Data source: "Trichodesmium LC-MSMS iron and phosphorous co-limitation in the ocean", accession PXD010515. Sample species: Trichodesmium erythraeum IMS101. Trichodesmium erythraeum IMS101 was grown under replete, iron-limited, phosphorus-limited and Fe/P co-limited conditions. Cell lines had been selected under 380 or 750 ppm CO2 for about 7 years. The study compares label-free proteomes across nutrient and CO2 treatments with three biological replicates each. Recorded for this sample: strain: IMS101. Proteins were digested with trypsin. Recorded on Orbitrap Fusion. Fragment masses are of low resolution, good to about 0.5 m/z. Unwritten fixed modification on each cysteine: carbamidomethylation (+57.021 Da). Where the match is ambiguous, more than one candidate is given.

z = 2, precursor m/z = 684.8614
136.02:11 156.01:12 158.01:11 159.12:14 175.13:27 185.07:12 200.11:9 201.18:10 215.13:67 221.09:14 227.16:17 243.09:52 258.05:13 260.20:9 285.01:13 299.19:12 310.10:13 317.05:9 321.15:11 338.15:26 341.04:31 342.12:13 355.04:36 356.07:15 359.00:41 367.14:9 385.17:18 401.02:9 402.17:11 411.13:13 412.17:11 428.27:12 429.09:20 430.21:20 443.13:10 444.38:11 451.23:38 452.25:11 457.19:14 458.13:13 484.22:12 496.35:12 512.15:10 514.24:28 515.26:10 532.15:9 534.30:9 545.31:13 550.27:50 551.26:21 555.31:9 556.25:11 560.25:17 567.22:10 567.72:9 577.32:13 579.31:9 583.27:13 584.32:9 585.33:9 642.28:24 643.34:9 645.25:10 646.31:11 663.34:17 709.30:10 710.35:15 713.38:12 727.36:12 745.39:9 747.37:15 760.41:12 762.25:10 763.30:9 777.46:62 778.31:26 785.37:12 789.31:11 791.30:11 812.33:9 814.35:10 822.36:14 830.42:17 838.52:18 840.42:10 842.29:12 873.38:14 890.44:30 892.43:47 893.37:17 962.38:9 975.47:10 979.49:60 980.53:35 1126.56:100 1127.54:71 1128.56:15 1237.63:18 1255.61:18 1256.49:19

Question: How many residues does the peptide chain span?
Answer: The peptide is 11 residues long.

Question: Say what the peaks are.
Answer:
1126.56	y9
1127.54	y9 M+1
215.13	a2
777.46	y6
979.49	y8
243.09	b2
550.27	y4
892.43	y7
451.23	y3
980.53	y8 M+1
175.13	y1
338.15	y2
778.31	y6 M+1
551.26	y4 M+1
1237.63	y10-H2O
1255.61	y10
663.34	y5
893.37	y7 M+1
760.41	y6-NH3
136.02	imm. Y
646.31	y5-NH3
452.25	y3 M+1
321.15	y2-NH3

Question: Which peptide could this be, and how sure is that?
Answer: IEFSDNIVLYR
Posterior probability: 99%

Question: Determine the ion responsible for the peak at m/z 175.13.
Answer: The m/z 175.13 peak is y1, meaning the last residue (R), charge 1+.

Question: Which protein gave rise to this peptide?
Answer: ATPase (AAA+ superfamily)-like (Tery_3115, Q10ZS6), residues 814 to 824.

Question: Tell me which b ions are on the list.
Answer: b2.